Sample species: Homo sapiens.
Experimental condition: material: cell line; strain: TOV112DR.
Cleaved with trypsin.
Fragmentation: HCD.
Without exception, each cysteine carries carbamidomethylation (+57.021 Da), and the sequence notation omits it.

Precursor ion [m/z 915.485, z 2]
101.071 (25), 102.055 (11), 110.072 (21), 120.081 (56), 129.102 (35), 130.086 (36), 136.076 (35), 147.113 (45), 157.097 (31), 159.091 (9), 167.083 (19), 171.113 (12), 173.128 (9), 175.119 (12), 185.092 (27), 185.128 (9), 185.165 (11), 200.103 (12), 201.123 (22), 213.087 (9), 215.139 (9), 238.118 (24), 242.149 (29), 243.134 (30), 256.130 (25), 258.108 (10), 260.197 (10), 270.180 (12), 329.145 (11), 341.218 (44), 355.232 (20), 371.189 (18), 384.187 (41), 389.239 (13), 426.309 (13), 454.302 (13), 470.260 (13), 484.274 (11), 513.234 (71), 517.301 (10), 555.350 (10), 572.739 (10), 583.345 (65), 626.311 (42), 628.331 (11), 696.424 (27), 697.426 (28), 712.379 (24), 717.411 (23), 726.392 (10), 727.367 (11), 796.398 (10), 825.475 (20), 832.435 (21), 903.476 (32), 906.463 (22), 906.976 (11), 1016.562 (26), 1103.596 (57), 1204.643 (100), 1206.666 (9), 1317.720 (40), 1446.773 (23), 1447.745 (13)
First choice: PSAQEITSLADSLQLEK, confident
PTMs: none; Molecular formula: C78H132N20O30; Theoretical neutral mass: 1828.9418 Da; Bond coverage: 13 of 16; Source protein: POU domain, class 3, transcription factor 2 (POU3F2, P20265); Precursor neutral mass: 1828.955 Da
Fragment matches:
- 147.113: y1
- 389.239: y3
- 517.301: y4
- 717.411: y6
- 832.435: y7
- 903.476: y8
- 1016.562: y9
- 1103.596: y10
- 1204.643: y11
- 1317.720: y12
- 1446.773: y13
- 185.092: b2
- 256.130: b3
- 384.187: b4
- 513.234: b5
- 626.311: b6
- 727.367: b7
- 129.102: y1-H2O
- 130.086: y1-NH3
- 167.083: b2-H2O
- 238.118: b3-H2O
- 796.398: b8-H2O
- 157.097: a2
- 906.463: prec-H2O 2+
- 906.976: prec-NH3 2+
- 173.128: SL-CO internal
- 185.128: LA internal
- 200.103: AQ internal
- 201.123: SL internal
- 215.139: IT internal
- 242.149: LQ internal
- 243.134: EI internal
- 258.108: QE internal
- 329.145: AQE internal
- 355.232: LQL internal
- 484.274: LQLE internal
- 101.071: immonium Q
- 102.055: immonium E